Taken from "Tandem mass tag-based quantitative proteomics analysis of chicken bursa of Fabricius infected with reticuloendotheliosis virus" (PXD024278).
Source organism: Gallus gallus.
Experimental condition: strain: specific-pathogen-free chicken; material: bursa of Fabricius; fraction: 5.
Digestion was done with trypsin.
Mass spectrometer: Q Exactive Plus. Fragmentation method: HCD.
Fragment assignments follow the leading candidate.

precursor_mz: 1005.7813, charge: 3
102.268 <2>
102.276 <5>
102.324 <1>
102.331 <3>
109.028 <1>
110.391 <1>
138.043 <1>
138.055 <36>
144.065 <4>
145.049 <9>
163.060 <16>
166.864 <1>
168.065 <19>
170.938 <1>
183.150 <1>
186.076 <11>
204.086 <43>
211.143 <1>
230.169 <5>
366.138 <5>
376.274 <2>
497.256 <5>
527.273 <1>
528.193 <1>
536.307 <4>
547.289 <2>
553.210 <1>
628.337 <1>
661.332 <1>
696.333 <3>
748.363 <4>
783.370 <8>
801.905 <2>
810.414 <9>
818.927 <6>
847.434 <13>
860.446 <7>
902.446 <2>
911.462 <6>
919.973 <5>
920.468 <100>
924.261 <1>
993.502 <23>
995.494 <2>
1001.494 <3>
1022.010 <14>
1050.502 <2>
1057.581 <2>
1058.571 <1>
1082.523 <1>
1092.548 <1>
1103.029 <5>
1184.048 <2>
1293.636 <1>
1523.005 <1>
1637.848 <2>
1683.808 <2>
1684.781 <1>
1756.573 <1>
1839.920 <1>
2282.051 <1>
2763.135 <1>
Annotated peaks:
mz,ion
138.055,HexNAc fragment oxonium
144.065,HexNAc fragment oxonium
168.065,HexNAc-2H2O oxonium
183.150,int. PL-CO
186.076,HexNAc-H2O oxonium
204.086,HexNAc oxonium
211.143,int. PL
230.169,whole tag
366.138,HexHexNAc oxonium
376.274,y1
497.256,y6++
527.273,b3-H2O
528.193,Hex2HexNAc oxonium
536.307,y2
696.333,y3
783.370,y4
818.927,Y0++
920.468,Y1++
993.502,y6
1022.010,Y2++
1103.029,Y3++
1184.048,Y4++
1293.636,y9
1839.920,Y1
Peptide candidates:
1. (tmt)-NNSVPLSC(cam)C(cam)K(tmt) carrying about 1378 Da of N-glycan of unsettled composition: strong, 90%
Neutral mass: 3014.322 Da